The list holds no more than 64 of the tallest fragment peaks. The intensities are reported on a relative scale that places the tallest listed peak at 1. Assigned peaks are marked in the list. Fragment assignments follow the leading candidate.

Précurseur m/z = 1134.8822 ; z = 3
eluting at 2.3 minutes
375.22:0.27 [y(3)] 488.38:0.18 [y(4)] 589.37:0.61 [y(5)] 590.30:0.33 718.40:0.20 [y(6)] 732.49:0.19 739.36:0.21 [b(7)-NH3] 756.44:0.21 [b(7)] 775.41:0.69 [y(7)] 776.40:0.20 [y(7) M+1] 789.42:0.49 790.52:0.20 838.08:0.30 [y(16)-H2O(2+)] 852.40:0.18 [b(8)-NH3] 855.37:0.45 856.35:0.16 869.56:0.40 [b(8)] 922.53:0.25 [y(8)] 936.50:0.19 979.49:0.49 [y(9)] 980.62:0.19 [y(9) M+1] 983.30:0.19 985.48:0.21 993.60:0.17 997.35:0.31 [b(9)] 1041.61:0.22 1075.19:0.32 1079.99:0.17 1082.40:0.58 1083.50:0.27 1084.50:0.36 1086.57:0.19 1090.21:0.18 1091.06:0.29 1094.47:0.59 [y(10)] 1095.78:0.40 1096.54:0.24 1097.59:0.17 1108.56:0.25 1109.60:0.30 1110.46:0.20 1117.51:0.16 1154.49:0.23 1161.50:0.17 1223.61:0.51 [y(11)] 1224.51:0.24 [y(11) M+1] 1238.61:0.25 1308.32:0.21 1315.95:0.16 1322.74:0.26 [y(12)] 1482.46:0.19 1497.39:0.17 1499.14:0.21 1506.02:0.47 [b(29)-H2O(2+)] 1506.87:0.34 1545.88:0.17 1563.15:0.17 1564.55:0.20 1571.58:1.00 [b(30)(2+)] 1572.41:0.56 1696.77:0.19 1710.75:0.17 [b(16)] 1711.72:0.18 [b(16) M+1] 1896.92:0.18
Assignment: NAQGE(+14.02)LEIQVGDEVDVALDAVEDGFGETLLSR
Reliability: long shot
Not ruled out: NAQGELE(+14.02)IQVGDEVDVALDAVEDGFGETLLSR, long shot
The fragments leave the site open.
Precursor neutral mass: 3401.625 Da

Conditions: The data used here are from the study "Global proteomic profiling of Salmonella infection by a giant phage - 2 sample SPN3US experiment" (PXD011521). The proteins were cleaved with trypsin. Analysis was carried out on LTQ Orbitrap Velos. Fragment masses are of low resolution, good to about 0.5 m/z.